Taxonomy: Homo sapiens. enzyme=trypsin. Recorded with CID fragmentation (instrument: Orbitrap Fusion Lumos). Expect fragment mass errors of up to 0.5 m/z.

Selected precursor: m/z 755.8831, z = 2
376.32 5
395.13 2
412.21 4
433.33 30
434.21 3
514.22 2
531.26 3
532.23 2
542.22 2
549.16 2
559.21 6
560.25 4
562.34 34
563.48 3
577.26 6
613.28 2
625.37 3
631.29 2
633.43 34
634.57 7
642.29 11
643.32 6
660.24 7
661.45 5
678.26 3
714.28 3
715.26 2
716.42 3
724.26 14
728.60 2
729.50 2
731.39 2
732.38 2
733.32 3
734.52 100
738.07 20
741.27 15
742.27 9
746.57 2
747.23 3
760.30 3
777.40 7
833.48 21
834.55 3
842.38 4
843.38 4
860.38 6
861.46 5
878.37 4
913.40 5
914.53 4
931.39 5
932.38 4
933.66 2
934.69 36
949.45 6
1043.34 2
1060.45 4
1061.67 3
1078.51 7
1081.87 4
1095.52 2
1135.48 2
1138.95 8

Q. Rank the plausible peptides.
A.
1) ENEGFTVTAEGK[TMT6plex] 0.99

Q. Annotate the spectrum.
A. {"y1+": 376.32, "b4-H2O+": 412.21, "y2+": 433.33, "y2+ isotope": 434.21, "b5-H2O+": 559.21, "y3+": 562.34, "y3+ isotope": 563.48, "b5+": 577.26, "y4+": 633.43, "b6-H2O+": 660.24, "b6+": 678.26, "y5-H2O+": 716.42, "y5+": 734.52, "b7-NH3+": 760.30, "b7+": 777.40, "y6+": 833.48, "y6+ isotope": 834.55, "b8-H2O+": 860.38, "b8+": 878.37, "b9-H2O+": 931.39, "y7+": 934.69, "b9+": 949.45, "b10-H2O+": 1060.45, "b10+": 1078.51, "b11+": 1135.48}

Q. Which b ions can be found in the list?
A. b5, b6, b7, b8, b9, b10 and b11.